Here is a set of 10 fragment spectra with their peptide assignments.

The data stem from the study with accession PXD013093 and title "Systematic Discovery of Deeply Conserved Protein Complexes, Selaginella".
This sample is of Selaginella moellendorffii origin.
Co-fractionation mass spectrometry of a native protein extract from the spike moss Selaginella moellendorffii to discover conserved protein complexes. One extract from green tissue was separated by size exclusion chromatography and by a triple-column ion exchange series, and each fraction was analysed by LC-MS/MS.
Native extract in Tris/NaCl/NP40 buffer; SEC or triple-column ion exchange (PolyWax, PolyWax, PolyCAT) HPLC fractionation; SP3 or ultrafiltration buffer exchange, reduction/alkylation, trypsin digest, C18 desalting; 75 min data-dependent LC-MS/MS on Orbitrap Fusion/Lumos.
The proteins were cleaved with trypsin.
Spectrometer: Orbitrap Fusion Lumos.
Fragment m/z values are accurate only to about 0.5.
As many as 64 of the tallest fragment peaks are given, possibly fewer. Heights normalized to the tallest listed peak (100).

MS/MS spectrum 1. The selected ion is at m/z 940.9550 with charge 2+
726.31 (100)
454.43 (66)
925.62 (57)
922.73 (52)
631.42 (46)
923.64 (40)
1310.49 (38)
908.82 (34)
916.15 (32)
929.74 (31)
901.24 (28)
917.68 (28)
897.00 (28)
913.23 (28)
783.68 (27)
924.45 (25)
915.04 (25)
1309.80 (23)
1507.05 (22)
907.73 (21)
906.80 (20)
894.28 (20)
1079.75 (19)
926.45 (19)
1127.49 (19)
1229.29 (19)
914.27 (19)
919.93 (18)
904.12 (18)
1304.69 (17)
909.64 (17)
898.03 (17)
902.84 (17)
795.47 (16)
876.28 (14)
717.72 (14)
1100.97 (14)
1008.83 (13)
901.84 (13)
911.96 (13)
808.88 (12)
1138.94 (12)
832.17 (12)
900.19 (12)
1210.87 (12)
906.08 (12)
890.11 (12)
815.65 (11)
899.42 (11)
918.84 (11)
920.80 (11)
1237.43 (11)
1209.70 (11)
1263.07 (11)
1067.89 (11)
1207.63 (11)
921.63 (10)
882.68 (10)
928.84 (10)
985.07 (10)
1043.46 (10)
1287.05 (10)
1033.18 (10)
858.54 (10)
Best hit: SVEDPSQAQHQEVAVEK [very high]
Cleavages seen: 2 of 16
Observed mass: 1879.895 Da
Ions assigned: 726.31: b7-NH3 or y13++ | 783.68: y14++ | 1207.63: b11

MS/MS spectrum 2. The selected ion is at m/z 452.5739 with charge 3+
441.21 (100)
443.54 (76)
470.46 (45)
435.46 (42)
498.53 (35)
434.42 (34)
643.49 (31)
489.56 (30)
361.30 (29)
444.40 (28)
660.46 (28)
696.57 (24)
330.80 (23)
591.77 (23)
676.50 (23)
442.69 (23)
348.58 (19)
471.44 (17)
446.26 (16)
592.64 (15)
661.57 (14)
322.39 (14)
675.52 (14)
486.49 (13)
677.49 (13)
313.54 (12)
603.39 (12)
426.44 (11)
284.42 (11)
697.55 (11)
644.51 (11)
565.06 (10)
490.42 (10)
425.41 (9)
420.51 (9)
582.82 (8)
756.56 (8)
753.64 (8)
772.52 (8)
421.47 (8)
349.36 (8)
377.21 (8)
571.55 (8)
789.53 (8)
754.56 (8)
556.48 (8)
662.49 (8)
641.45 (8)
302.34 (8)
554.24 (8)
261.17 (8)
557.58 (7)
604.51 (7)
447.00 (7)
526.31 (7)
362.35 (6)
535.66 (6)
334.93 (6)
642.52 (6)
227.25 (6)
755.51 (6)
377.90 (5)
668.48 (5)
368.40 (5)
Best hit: KLDLPEGNQWR [very high]
Cleavages seen: 7 of 10
Taxon: Selaginella moellendorffii
Observed mass: 1354.700 Da
Ions assigned: 284.42: b5++ | 302.34: y4++ | 330.80: y5++ | 361.30: y2 | 362.35: y2 isotope | 425.41: b8-H2O++ | 434.42: b8++ | 470.46: b4 | 471.44: b4 isotope | 489.56: b9-H2O++ or y3 | 498.53: b9++ | 591.77: b10++ | 603.39: y4 | 660.46: y5 | 661.57: y5 isotope | 696.57: b6 | 697.55: b6 isotope | 753.64: b7 | 772.52: y6-NH3 | 789.53: y6

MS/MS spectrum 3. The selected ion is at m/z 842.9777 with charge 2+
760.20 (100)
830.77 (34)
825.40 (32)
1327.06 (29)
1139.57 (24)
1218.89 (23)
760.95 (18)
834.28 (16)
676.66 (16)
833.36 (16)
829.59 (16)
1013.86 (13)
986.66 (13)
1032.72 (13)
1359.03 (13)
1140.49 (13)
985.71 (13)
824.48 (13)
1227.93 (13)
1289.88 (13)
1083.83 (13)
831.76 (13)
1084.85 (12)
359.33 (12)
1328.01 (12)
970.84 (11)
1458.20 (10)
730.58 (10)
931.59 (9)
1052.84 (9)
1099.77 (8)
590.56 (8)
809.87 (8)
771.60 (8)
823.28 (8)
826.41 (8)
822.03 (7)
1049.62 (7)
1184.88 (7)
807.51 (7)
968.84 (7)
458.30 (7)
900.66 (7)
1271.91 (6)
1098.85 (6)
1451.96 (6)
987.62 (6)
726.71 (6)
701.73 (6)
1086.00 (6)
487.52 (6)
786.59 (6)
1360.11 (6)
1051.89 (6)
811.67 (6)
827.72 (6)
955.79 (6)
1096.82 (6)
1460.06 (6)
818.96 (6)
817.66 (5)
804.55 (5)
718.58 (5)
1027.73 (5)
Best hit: KVVSSTGALALAEVPDK [very high]
Cleavages seen: 11 of 16
Observed mass: 1683.941 Da
Ions assigned: 359.33: y3 | 730.58: b8 | 771.60: y7 | 834.28: precursor-H2O++ | 955.79: y9 | 1027.73: b11 | 1083.83: y11 | 1098.85: b12 | 1184.88: y12 | 1227.93: b13 | 1271.91: y13 | 1327.06: b14 | 1328.01: b14 isotope | 1359.03: y14 | 1360.11: y14 isotope | 1458.20: y15

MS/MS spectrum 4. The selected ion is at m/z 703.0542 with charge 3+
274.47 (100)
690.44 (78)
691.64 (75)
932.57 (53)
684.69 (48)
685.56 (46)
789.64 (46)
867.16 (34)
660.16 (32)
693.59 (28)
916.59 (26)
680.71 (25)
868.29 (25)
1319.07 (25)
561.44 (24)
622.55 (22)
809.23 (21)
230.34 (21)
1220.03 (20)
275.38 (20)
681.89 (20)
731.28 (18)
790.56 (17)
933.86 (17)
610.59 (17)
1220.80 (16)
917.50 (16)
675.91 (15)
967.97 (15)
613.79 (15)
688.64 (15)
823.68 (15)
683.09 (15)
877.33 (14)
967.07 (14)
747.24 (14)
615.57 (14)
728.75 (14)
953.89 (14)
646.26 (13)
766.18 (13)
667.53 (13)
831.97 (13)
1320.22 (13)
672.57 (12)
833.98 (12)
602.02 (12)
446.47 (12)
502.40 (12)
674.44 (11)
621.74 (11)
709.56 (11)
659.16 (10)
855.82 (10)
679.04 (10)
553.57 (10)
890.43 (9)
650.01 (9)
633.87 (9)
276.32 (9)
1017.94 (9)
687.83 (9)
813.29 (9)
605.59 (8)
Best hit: ALGLFLIQFSEVVEDAVTR [very high]
Cleavages seen: 12 of 18
Observed mass: 2106.141 Da
Ions assigned: 446.47: y4 | 502.40: b5 or b9++ | 561.44: y5 | 610.59: b11++ | 615.57: b6 | 660.16: b12++ | 672.57: y6-H2O | 690.44: y6 | 709.56: b13++ | 728.75: b7 | 747.24: y13++ | 789.64: y7 | 790.56: y7 isotope | 867.16: b16++ | 877.33: y15++ | 916.59: b17++ | 933.86: y16++ | 967.07: b18++ | 1220.03: b11 | 1319.07: b12 | 1320.22: b12 isotope

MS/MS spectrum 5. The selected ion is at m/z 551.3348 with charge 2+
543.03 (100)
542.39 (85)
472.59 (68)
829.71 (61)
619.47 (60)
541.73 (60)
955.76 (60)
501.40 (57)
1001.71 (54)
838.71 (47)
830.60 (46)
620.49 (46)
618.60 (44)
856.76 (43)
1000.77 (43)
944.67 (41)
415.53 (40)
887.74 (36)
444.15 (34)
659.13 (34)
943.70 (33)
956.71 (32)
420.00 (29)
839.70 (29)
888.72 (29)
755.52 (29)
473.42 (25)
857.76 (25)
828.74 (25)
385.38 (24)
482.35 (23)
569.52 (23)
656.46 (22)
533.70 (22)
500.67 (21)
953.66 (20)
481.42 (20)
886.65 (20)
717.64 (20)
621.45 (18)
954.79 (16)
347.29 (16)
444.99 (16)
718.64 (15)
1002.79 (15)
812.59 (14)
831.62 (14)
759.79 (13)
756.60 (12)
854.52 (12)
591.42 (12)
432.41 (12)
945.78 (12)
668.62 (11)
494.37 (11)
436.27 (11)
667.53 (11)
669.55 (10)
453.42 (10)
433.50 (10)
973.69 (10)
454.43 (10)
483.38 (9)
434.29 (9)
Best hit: RLDALSVTVK [very high]
Cleavages seen: 5 of 9
Observed mass: 1100.655 Da
Ions assigned: 347.29: y3 | 385.38: b3 | 542.39: precursor-H2O++ | 569.52: b5 | 656.46: b6 | 717.64: y7 | 755.52: b7 | 756.60: b7 isotope | 955.76: b9 | 956.71: b9 isotope

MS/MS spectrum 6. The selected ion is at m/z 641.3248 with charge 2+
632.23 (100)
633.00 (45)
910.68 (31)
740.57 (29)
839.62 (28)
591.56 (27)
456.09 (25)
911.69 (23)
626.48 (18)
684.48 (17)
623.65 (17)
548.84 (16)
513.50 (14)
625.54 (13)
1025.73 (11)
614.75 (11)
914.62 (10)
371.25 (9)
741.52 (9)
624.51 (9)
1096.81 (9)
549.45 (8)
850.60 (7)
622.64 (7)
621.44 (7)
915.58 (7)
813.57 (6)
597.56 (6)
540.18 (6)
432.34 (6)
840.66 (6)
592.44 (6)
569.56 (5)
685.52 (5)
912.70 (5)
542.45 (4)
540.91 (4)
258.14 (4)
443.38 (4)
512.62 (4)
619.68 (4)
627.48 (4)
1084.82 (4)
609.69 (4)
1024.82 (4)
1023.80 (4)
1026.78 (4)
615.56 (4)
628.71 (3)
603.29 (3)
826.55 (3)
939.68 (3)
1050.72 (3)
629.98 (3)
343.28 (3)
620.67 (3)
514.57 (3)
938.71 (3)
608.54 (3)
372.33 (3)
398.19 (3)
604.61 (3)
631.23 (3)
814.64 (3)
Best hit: GQAWVNGHSLGR [very high]
Cleavages seen: 8 of 11
Observed mass: 1280.635 Da
Ions assigned: 432.34: y4 | 443.38: b4 | 513.50: y9++ | 542.45: b5 | 548.84: y10++ | 569.56: y5 | 608.54: y6-H2O | 626.48: y6 | 627.48: y6 isotope | 632.23: precursor-H2O++ | 740.57: y7 | 741.52: y7 isotope | 839.62: y8 | 840.66: y8 isotope | 850.60: b8 | 1025.73: y9 | 1026.78: y9 isotope | 1050.72: b10 | 1096.81: y10

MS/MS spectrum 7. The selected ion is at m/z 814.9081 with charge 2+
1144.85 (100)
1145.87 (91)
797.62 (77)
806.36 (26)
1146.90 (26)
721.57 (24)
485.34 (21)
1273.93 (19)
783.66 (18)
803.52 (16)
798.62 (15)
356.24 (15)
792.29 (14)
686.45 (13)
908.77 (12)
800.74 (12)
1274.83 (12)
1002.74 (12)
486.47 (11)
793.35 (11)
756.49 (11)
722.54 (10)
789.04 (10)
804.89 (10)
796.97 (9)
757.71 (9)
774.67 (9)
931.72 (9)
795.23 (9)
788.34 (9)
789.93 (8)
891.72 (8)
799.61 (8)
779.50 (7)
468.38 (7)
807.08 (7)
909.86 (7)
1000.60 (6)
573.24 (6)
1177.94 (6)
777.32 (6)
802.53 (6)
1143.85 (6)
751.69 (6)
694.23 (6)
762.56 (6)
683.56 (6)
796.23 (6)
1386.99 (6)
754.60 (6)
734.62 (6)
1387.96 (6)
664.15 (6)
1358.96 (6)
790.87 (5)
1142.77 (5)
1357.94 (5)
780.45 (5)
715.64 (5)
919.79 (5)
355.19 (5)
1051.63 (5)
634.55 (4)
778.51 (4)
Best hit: NQLEPQVVSM(ox)TNPR [very high]
Cleavages seen: 8 of 13
Observed mass: 1627.802 Da
Ions assigned: 356.24: b3 | 468.38: b4-NH3 | 485.34: b4 | 573.24: y10++ | 634.55: y5 | 694.23: y12++ | 721.57: y6 | 722.54: y6 isotope | 802.53: y7-H2O | 803.52: y7-NH3 | 806.36: precursor-H2O++ | 891.72: b8-NH3 | 908.77: b8 | 909.86: b8 isotope | 919.79: y8 | 1142.77: b10 | 1144.85: y10 | 1145.87: y10 isotope | 1273.93: y11 | 1274.83: y11 isotope | 1357.94: b12 | 1358.96: b12 isotope | 1386.99: y12 | 1387.96: y12 isotope

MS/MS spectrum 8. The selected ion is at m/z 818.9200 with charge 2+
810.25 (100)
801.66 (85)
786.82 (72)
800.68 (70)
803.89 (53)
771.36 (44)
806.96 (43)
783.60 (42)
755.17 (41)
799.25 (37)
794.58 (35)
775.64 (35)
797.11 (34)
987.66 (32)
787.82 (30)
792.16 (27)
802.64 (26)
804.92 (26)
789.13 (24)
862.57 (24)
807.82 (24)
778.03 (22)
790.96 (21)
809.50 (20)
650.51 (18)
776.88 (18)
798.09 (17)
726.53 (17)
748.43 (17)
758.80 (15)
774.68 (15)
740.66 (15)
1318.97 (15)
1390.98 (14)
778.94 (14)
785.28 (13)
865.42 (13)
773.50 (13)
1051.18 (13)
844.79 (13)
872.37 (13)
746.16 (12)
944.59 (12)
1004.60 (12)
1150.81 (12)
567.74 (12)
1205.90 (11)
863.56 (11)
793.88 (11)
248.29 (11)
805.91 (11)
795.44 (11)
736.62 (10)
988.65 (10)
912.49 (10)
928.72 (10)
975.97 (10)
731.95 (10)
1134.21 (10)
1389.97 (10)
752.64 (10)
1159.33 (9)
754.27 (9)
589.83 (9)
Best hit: KPGGFYPDGASGAIATK [very high]
Cleavages seen: 6 of 16
Taxon: Selaginella moellendorffii
Observed mass: 1635.825 Da
Ions assigned: 248.29: y2 | 650.51: b6 | 746.16: b16++ or y16-H2O++ | 755.17: y16++ | 775.64: y9 | 810.25: precursor-H2O++ | 862.57: b8 | 863.56: b8 isotope | 987.66: y11 | 988.65: y11 isotope | 1150.81: y12 | 1318.97: b14 | 1389.97: b15

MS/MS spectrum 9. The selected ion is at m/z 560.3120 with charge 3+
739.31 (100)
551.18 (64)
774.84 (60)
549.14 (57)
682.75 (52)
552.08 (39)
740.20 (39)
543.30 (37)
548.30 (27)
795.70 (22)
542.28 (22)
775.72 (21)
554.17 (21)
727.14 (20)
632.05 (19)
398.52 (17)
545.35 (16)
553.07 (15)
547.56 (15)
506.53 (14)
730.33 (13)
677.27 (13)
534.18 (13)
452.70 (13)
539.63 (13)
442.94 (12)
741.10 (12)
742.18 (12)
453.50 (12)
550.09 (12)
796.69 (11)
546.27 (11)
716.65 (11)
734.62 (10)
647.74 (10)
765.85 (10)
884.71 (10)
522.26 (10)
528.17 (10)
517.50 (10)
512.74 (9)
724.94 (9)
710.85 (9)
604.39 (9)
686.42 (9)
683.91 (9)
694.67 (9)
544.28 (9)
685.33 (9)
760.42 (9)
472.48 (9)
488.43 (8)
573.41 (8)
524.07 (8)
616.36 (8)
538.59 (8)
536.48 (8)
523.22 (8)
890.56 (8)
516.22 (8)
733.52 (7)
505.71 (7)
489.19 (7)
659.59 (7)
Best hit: MALTGTHATPLLPDLK [very high]
Cleavages seen: 6 of 15
Observed mass: 1677.914 Da
Ions assigned: 442.94: b9++ | 472.48: y4 | 604.39: b12++ | 632.05: y12++ | 682.75: y13++ | 739.31: y14++ | 774.84: y15++

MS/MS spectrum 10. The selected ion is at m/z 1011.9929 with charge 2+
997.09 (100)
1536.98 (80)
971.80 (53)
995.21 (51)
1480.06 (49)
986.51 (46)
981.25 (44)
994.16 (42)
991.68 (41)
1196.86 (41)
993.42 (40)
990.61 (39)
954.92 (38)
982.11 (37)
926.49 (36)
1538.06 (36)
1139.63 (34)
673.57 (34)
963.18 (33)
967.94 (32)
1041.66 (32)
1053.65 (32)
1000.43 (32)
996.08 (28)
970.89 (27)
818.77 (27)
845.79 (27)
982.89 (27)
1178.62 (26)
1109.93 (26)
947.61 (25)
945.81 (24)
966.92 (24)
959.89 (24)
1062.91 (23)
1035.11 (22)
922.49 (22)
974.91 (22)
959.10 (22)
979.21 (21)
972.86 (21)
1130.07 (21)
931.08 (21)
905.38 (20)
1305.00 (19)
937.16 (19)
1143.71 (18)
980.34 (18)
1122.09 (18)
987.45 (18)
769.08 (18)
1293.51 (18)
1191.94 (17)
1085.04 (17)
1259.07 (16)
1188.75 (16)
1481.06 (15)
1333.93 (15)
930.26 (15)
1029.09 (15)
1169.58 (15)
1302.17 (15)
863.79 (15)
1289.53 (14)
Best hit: TATNVGPADSTYTATVNSPR [high]
Cleavages seen: 7 of 19
Taxon: Selaginella moellendorffii
Observed mass: 2021.971 Da
Ions assigned: 673.57: y6 | 769.08: y15++ | 818.77: y16++ | 845.79: y8 | 1109.93: y10 | 1178.62: b12 | 1196.86: y11 | 1480.06: y14 | 1481.06: y14 isotope | 1536.98: y15 | 1538.06: y15 isotope